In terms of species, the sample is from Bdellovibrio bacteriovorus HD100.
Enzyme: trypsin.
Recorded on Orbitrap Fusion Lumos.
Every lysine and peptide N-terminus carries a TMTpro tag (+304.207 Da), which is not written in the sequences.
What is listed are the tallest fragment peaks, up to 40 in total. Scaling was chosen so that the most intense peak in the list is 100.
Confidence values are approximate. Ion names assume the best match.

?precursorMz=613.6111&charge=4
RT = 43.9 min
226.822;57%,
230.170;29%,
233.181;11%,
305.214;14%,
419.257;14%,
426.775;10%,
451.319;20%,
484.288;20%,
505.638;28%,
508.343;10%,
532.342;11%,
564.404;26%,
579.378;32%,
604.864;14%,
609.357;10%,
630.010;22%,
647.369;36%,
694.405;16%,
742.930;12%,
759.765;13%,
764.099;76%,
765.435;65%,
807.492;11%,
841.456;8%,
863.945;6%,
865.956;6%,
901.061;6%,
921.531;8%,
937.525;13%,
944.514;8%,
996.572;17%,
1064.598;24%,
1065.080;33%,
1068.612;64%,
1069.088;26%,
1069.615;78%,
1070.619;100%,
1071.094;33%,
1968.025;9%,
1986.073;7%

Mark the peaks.
451.319: y_1 +K
564.404: y_2 +L
937.525: y_6
742.930: y_8 2+ +KD
426.775: b_2 2+ +KD
484.288: b_3 2+ +D
505.638: b_5 3+ +KD
944.514: b_9 2+
630.010: b_9 3+
609.357: parent-NH3 4+
305.214: intact tag

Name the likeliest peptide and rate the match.
- KDDKDNSGDLK	98%

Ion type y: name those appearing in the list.
y1, y2, y6 and y8.